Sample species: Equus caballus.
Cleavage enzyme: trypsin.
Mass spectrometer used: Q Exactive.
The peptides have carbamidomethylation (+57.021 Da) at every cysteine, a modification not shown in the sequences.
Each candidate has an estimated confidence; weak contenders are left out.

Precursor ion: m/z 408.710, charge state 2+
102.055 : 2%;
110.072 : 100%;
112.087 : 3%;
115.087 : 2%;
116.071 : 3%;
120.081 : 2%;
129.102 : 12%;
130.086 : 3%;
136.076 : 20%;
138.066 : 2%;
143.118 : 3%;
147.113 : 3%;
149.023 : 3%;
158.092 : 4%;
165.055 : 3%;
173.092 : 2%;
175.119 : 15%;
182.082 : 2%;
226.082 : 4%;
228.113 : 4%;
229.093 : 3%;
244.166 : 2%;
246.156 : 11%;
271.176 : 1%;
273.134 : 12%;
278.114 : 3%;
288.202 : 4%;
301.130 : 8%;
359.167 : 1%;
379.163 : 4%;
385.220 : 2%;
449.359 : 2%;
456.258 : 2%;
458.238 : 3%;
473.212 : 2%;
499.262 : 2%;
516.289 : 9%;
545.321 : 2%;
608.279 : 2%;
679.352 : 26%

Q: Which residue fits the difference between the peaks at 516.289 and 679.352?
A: Gap of 163.063 observed, consistent with residue mass 163.063 for tyrosine (Y).

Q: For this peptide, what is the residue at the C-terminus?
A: R = arginine.

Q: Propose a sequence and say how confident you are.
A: HYGNLGR [fairly confident, 85%]; alternatively something else [doubtful, 15%]

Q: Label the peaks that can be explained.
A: y1 = 175.119, y5 = 516.289, y6 = 679.352, b2 = 301.130, y1-NH3 = 158.092, y5-NH3 = 499.262, a2 = 273.134, imm H = 110.072, imm R-NH3 = 112.087, imm Y = 136.076